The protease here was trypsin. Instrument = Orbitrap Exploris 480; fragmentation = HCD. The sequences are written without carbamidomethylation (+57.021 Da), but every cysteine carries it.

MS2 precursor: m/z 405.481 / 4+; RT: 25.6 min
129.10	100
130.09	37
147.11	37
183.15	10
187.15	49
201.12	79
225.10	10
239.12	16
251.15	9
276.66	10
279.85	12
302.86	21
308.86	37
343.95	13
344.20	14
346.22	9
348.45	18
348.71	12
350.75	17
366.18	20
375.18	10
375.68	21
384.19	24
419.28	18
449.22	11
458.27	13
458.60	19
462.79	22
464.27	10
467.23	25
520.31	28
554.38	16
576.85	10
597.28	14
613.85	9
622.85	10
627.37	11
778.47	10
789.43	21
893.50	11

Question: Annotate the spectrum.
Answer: y1-H2O 129.10, y1-NH3 130.09, y1 147.11, a2 201.12, internal SH 225.10, internal HT 239.12, internal LH 251.15, y7³⁺ 279.85, y8³⁺ 308.86, y12⁴⁺ 348.45, y12⁴⁺ M+1 348.71, y6²⁺ 350.75, b3 366.18, y7²⁺ 419.28, b4-H2O 449.22, y8²⁺ 462.79, y12³⁺ 464.27, b4 467.23, y9²⁺ 520.31, y10²⁺ 576.85, y11²⁺ 627.37

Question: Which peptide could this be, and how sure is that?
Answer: DLHTLDSHVRGIKK
How sure: almost certain